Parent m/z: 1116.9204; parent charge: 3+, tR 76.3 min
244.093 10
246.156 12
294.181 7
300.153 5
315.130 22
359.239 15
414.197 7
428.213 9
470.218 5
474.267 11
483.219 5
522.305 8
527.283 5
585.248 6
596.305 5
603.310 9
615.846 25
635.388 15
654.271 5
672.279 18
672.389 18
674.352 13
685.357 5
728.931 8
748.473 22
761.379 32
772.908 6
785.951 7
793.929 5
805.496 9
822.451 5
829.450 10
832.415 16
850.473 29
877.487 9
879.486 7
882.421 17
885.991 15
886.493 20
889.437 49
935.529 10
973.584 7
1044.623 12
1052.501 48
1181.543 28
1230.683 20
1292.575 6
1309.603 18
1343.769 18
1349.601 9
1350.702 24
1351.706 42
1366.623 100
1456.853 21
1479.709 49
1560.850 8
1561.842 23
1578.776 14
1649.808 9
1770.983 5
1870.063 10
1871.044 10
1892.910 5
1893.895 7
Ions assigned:
* 244.093 = internal NE
* 246.156 = y2
* 300.153 = internal GEL
* 315.130 = internal NEA
* 359.239 = y3
* 414.197 = internal NEAV
* 428.213 = internal INEA
* 474.267 = y4
* 522.305 = b5
* 603.310 = y5
* 615.846 = b13^2
* 635.388 = b6
* 672.389 = b14^2
* 674.352 = y6
* 728.931 = b15^2
* 748.473 = b7
* 761.379 = y7
* 785.951 = b16^2
* 805.496 = b8
* 832.415 = y8
* 850.473 = b17^2
* 877.487 = b18-NH3^2
* 885.991 = b18^2
* 886.493 = b18^2 iso1
* 889.437 = y9
* 935.529 = b19^2
* 973.584 = b10
* 1044.623 = b11
* 1052.501 = y10
* 1181.543 = y11
* 1230.683 = b13
* 1292.575 = y12-NH3
* 1309.603 = y12
* 1343.769 = b14
* 1349.601 = y13-NH3
* 1366.623 = y13
* 1456.853 = b15
* 1479.709 = y14
* 1578.776 = y15
* 1649.808 = y16
* 1770.983 = b18
* 1892.910 = y18
Putative peptide: ILGTHIIGPAAGELINEAVLGQEYGASAEDIAR (prob. 99%)
Mods: none
Elemental formula: C147H238N40O49
Theoretical neutral mass: 3347.7361 Da
Mass error: +1.0 ppm
Share of listed intensity explained: 77%
Bonds covered: 25 of 32
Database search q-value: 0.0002
Source protein: Dihydrolipoyl dehydrogenase (PSYICH_LOCUS2886, A0A9P0G820)
Protein's organism: Psylliodes chrysocephalus
Observed mass: 3347.739 Da
Order not fixed by the main ion series: I1-H5, P9-A10, G12-E13, A32-R33

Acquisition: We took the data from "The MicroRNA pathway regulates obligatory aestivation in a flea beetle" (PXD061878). The biological source of the sample is Psylliodes chrysocephalus. Sample details: material: whole body, adult females (pool of 4). The peptides come from proteins digested with trypsin. Mass spectrometer: Q Exactive. Fragmentation method: HCD.